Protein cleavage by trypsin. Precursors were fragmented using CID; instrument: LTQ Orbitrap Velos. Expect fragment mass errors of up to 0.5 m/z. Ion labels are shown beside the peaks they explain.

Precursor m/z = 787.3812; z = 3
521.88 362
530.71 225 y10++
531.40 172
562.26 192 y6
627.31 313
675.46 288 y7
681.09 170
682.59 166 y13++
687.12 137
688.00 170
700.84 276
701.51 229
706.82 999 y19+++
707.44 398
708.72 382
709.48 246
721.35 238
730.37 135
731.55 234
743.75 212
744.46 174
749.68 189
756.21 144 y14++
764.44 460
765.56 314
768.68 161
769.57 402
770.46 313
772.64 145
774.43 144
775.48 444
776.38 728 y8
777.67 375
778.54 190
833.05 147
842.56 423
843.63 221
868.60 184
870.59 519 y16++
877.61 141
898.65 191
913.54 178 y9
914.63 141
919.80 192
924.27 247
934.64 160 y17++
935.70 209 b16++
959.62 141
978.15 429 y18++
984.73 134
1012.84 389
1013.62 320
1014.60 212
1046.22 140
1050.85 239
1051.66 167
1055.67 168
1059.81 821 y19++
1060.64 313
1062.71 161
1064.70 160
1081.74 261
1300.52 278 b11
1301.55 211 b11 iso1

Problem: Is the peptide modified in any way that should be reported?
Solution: No.

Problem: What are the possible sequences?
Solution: IEYSKDNFTSDFHTIATGVSK - secure

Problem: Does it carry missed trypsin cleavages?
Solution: The peptide has 1, after K5.